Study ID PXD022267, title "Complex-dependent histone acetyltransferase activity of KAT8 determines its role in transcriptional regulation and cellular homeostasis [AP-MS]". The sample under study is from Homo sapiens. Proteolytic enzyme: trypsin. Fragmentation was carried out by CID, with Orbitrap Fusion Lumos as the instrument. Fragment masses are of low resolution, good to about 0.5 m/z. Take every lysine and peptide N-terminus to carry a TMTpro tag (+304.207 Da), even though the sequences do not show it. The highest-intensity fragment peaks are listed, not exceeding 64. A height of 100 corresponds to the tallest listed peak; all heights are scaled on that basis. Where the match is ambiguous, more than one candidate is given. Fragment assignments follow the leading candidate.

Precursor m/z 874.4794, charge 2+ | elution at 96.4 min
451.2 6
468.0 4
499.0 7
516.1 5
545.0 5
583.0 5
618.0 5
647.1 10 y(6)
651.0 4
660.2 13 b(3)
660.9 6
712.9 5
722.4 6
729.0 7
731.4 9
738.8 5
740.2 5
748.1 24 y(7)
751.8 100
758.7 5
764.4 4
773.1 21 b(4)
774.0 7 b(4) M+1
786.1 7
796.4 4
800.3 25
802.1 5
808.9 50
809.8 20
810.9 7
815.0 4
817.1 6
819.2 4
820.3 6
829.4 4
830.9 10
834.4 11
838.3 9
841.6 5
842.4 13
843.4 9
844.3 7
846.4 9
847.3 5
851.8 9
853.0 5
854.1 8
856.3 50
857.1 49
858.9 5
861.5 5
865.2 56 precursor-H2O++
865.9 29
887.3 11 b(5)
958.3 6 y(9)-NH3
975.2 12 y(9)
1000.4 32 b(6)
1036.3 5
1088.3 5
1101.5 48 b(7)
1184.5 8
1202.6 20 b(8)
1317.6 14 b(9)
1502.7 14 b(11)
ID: NQILNLTTDNANI
Match probability: 99%
Monoisotopic mass: 1746.9437 Da; Share of listed intensity explained: 33%; Cleavages seen: 8 of 12; Protein match: Keratin, type I cytoskeletal 10 (KRT10, P13645); Position in protein: 208-220; Species: Homo sapiens; Observed mass: 1746.944 Da; Residues the ladder does not order: N1-I3, N10-A11, N12-I13